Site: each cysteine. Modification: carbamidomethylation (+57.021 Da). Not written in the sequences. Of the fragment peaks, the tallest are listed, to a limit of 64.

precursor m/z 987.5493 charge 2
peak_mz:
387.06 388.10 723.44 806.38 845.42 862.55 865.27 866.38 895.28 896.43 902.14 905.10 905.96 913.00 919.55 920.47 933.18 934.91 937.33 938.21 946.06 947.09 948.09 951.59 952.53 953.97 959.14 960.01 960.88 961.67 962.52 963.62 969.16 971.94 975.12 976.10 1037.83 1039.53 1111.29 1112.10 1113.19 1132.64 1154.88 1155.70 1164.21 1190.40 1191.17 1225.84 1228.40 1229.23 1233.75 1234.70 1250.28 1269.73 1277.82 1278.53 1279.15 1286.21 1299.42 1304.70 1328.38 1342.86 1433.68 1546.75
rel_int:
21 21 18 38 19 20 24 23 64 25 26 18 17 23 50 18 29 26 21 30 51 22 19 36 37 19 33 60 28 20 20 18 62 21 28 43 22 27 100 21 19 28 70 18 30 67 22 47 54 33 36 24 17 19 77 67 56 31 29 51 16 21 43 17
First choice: IGGTVLEATNVLAEAFAVAK - 90%
Modified residues: none
Molecular formula: C89H148N22O28
Monoisotopic mass: 1973.0833 Da
Precursor mass error: +0.4 ppm
Intensity explained: 16%
Backbone bonds with an ion: 8 of 19
Order not shown by the fragments: I1-V5, N10-V11, A13-F16, A17-K20
Peak assignments: 388.10 is y_4 | 806.38 is y_8 | 919.55 is y_9 | 1132.64 is y_11 | 1233.75 is y_12 | 1304.70 is y_13 | 1433.68 is y_14 | 1546.75 is y_15 | 723.44 is b_8-H2O | 920.47 is y_9 iso1 | 1234.70 is y_12 iso1

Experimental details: Digestion was done with trypsin. Fragmentation = CID. Expect fragment mass errors of up to 0.5 m/z.